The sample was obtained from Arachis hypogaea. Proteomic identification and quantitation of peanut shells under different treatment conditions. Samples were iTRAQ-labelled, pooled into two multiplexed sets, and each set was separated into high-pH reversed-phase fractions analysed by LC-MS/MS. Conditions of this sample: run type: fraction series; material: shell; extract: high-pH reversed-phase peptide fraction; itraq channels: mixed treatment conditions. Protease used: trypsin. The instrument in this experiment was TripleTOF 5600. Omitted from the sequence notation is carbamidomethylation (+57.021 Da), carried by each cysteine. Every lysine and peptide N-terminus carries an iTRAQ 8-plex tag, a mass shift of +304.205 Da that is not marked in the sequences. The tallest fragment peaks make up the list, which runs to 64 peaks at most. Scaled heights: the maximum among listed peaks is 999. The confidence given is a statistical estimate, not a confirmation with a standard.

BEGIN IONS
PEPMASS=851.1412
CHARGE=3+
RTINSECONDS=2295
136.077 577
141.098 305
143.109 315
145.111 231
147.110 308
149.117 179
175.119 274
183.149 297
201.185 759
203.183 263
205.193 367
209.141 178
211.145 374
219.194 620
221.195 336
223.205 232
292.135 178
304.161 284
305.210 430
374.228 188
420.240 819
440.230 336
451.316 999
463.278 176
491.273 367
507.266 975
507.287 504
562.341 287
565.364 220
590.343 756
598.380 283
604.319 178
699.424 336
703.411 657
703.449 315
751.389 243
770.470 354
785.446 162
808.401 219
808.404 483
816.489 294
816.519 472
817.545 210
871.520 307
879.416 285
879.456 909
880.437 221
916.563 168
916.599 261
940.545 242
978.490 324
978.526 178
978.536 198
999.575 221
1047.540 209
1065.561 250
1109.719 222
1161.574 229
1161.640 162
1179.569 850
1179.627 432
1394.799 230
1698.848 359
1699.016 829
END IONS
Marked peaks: 136.08 = Y immonium, 305.21 = intact tag, 451.32 = y1, 507.27 = b2, 598.38 = y2, 604.32 = b3, 699.42 = y3, 751.39 = b4, 770.47 = y4, 808.40 = b5, 871.52 = y5, 879.46 = b6, 978.53 = b7, 999.58 = y6, 1047.54 = b8-H2O, 1065.56 = b8, 1161.57 = b9-H2O
Matches:
1. SDPFGAVSNPLYQTATFK	confident
Mods: only the fixed ones
Elemental formula: C103[13C]14H179N27[15N]2O34
Intensity explained: 31%
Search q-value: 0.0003
Residues the ladder does not order: S1-D2, N9-Y12